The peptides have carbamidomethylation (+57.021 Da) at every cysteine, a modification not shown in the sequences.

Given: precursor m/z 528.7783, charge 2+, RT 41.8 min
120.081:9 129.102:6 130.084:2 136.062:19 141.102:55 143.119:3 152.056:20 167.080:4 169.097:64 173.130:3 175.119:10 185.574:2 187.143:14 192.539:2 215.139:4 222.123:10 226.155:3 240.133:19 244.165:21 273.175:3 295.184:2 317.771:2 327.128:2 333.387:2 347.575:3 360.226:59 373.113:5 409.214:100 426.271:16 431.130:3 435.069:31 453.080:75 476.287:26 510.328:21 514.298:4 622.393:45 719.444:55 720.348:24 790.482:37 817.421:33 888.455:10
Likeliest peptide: APAPPVLS(ph)PK 99%
Modifications: phosphorylation on S8
Elemental formula: C46H78N11O15P
Error: +0.4 ppm
Share of listed intensity explained: 64%
Bonds covered: 3 of 9
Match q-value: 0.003
From protein: EH domain-binding protein 1 (EHBP1, Q8NDI1)
Organism: Homo sapiens
Residues the ladder does not order: A1-P2, P4-S8, P9-K10
What each peak is:
y2	244.165
y7	817.421
y7++	409.214
y8	888.455
b2	169.097
b3	240.133
y1-H2O	129.102
y1-NH3	130.084
y2-H2O	226.155
y4-H3PO4	426.271
y6-H3PO4	622.393
y7-H3PO4	719.444
y7-H3PO4++	360.226
y8-H3PO4	790.482
b3-H2O	222.123
a2	141.102

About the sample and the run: Organism of origin: Homo sapiens. Conditions of this sample: material: cancer cell line. The digest was prepared with trypsin. MS used: Q Exactive Plus.